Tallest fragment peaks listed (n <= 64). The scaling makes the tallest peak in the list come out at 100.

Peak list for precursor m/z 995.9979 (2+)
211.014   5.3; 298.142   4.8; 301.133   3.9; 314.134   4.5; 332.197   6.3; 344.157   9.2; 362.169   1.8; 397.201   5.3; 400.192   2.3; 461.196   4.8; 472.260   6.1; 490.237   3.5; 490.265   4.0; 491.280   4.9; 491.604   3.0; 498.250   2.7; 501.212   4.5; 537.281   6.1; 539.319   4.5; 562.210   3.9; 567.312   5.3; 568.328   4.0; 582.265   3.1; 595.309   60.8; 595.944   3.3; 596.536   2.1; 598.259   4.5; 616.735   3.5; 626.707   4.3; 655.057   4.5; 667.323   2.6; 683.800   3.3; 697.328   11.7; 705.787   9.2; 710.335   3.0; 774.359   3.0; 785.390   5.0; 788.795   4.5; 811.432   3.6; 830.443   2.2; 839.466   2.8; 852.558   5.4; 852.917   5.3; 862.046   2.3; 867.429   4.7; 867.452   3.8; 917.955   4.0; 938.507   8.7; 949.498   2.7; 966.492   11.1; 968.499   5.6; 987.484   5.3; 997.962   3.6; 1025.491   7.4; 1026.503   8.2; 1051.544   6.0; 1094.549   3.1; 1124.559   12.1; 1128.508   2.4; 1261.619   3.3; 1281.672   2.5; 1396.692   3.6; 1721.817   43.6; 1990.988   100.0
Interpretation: GVLPAEYHVPAFDPTYKS
Estimated probability: 99%
Elemental formula: C94H135N21O27; Mass error: -1.2 ppm; Intensity explained: 68%; Bonds covered: 10 of 17; From protein: Pyruvate dehydrogenase E1 component subunit alpha (CHLRE_07g337650v5, A0A2K3DKC3); Residues: 379-396
Fragment matches:
- 1990.988: parent
- 595.309: y5
- 1721.817: y15
- 1124.559: y10
- 697.328: int PAEYHV
- 966.492: b9
- 344.157: int PTY-H2O
- 938.507: a9
- 1026.503: y9 M+1
- 1025.491: y9
- 397.201: y3
- 567.312: b6
- 987.484: parent-NH3++
- 867.429: b8
- 314.134: int DPT
- 539.319: a6
- 598.259: int PAEYH
- 501.212: int AEYH
- 490.265: int PTYK
- 917.955: y16++
- 1396.692: b13
- 1261.619: y11
- 710.335: y6
- 498.250: y4
- 1281.672: b12
- 362.169: int PTY

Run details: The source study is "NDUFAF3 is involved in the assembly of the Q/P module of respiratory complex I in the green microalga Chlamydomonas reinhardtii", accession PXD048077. The biological material was derived from Chlamydomonas reinhardtii. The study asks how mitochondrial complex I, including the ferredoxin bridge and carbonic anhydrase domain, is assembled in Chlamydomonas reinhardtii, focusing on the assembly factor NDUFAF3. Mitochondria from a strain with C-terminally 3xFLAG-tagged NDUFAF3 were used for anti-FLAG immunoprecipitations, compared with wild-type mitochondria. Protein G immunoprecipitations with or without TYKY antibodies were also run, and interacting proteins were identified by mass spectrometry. The sample: material: purified mitochondria; extract: immunoprecipitation eluate. The protease here was trypsin. Tandem mass spectra were obtained on Q Exactive.